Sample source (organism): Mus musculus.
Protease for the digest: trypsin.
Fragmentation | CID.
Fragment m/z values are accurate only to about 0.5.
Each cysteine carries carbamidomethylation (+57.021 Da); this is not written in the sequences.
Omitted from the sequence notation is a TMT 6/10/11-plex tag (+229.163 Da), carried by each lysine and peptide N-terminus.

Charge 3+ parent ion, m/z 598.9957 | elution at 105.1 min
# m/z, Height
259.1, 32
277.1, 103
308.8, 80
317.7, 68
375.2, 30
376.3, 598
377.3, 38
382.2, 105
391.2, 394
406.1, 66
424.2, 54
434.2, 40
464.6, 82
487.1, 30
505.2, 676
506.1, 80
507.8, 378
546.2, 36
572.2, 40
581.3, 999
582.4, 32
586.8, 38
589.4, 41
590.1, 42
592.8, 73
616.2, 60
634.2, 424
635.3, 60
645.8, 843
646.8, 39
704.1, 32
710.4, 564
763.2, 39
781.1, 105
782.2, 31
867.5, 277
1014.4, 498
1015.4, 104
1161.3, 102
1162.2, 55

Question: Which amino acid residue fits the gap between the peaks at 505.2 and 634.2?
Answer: With a residue mass of 129.0, glutamate (E) matches the gap of 129.0.

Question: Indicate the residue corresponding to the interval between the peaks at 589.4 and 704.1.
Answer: With a residue mass of 115.0, aspartate (D) matches the gap of 114.7.

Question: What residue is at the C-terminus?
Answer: Lysine, written K.

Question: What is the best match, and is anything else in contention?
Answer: FVLDYFFEEK
Estimated confidence: fairly high, 85%

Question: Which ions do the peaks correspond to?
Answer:
m/z 308.8: y3-H2O++
m/z 317.7: y3++
m/z 376.3: y1
m/z 391.2: y4++
m/z 434.2: b5++
m/z 464.6: y5++
m/z 487.1: y2-H2O
m/z 505.2: y2
m/z 506.1: y2 M+1
m/z 507.8: b6++
m/z 546.2: y6++
m/z 581.3: b7++
m/z 589.4: b3
m/z 616.2: y3-H2O
m/z 634.2: y3
m/z 635.3: y3 M+1
m/z 645.8: b8++
m/z 704.1: b4
m/z 710.4: b9++ or y9++
m/z 763.2: y4-H2O
m/z 781.1: y4
m/z 782.2: y4 M+1
m/z 867.5: b5
m/z 1014.4: b6
m/z 1015.4: b6 M+1
m/z 1161.3: b7
m/z 1162.2: b7 M+1

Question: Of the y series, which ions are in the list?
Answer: y1, y2, y3, y4, y5 and y6.

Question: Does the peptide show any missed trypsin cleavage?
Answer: It has none.

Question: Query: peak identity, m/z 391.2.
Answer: That's y4++ at m/z 391.2, in other words the last 4 residues (FEEK), charge 2+.